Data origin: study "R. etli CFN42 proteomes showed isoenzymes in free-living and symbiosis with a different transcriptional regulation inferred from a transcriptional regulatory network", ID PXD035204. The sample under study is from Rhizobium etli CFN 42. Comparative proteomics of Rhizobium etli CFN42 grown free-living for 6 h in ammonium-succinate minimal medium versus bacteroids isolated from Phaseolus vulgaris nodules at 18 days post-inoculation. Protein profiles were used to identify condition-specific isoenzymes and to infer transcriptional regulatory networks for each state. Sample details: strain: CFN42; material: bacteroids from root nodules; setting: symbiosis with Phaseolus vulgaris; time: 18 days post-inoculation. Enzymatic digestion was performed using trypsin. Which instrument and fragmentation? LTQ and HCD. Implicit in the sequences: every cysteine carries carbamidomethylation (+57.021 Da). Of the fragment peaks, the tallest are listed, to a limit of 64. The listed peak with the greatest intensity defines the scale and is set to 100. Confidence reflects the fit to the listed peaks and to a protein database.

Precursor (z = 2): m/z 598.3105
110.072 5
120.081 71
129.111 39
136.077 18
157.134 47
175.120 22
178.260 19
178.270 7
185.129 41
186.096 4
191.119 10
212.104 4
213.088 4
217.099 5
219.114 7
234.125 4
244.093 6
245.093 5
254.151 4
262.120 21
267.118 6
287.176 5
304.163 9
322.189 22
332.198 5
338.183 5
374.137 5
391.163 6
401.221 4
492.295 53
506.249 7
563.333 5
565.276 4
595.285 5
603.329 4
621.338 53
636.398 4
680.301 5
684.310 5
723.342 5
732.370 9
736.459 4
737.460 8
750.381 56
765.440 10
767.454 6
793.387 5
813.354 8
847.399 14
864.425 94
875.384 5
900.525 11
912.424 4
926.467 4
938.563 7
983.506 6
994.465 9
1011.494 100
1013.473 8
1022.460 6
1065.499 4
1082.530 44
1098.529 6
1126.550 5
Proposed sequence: LAFNEEGIFR
Estimated confidence: 0.99
Precursor error: +2.6 ppm
Share of listed intensity explained: 71%
Bonds covered: 8 of 9
Protein's organism: Rhizobium etli
Precursor neutral mass: 1194.606 Da
Residues whose order the peaks leave open: G7-I8
Ions assigned:
110.072 5 n/a
120.081 71 imm(F)
129.111 39 n/a
136.077 18 n/a
157.134 47 a2
175.120 22 y1
178.260 19 n/a
178.270 7 n/a
185.129 41 b2
186.096 4 n/a
191.119 10 int AF-CO
212.104 4 n/a
213.088 4 n/a
217.099 5 n/a
219.114 7 int AF
234.125 4 int FN-CO
244.093 6 int NE
245.093 5 n/a
254.151 4 n/a
262.120 21 int FN
267.118 6 n/a
287.176 5 n/a
304.163 9 n/a
322.189 22 y2
332.198 5 b3
338.183 5 n/a
374.137 5 n/a
391.163 6 int FNE
401.221 4 n/a
492.295 53 y4
506.249 7 y8^2
563.333 5 n/a
565.276 4 n/a
595.285 5 n/a
603.329 4 y5-H2O
621.338 53 y5
636.398 4 n/a
680.301 5 n/a
684.310 5 n/a
723.342 5 n/a
732.370 9 y6-H2O
736.459 4 n/a
737.460 8 n/a
750.381 56 y6
765.440 10 n/a
767.454 6 n/a
793.387 5 n/a
813.354 8 n/a
847.399 14 y7-NH3
864.425 94 y7
875.384 5 n/a
900.525 11 n/a
912.424 4 n/a
926.467 4 n/a
938.563 7 n/a
983.506 6 n/a
994.465 9 y8-NH3
1011.494 100 y8
1013.473 8 n/a
1022.460 6 n/a
1065.499 4 y9-NH3
1082.530 44 y9
1098.529 6 n/a
1126.550 5 n/a